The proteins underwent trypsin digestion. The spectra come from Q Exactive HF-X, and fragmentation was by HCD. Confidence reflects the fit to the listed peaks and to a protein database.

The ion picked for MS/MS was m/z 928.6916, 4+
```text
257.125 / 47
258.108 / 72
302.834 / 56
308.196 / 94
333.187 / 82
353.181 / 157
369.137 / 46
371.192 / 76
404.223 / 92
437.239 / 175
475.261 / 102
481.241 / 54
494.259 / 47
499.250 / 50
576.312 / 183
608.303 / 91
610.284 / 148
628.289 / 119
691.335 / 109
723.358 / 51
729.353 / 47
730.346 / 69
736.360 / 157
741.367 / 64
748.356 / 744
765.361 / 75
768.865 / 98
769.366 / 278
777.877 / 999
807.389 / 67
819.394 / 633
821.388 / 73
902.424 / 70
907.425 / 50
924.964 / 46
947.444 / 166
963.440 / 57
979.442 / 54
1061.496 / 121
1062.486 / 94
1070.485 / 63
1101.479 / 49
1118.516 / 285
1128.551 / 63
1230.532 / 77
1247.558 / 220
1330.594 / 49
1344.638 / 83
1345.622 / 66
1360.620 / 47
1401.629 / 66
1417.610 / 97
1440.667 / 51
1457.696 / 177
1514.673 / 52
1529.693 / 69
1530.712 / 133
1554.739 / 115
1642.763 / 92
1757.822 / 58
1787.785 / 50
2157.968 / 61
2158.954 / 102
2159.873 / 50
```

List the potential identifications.
EIQQELSSGRSEGQLNGETNPPIEGNQAGDTAASAR [0.99]

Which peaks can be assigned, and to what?
* 333.187 = y(3)
* 404.223 = y(4)
* 475.261 = y(5)
* 576.312 = y(6)
* 691.335 = y(7)
* 748.356 = y(8)
* 819.394 = y(9)
* 947.444 = y(10)
* 1061.496 = y(11)
* 1118.516 = y(12)
* 1247.558 = y(13)
* 1457.696 = y(15)
* 729.353 = y(15)^2+
* 1554.739 = y(16)
* 777.877 = y(16)^2+
* 371.192 = b(3)
* 499.250 = b(4)
* 628.289 = b(5)
* 741.367 = b(6)
* 1128.551 = b(10)
* 608.303 = b(11)^2+
* 1344.638 = b(12)
* 765.361 = b(14)^2+
* 907.425 = b(17)^2+
* 730.346 = y(8)-H2O
* 1101.479 = y(12)-NH3
* 1230.532 = y(13)-NH3
* 1440.667 = y(15)-NH3
* 768.865 = y(16)-H2O^2+
* 769.366 = y(16)-NH3^2+
* 353.181 = b(3)-H2O
* 481.241 = b(4)-H2O
* 610.284 = b(5)-H2O
* 723.358 = b(6)-H2O
* 963.440 = b(18)-NH3^2+
* 1070.485 = b(20)-H2O^2+
* 257.125 = QQ internal
* 258.108 = QE internal
* 308.196 = PPI internal
* 437.239 = PPIE internal
* 494.259 = PPIEG internal

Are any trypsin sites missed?
1, after R10.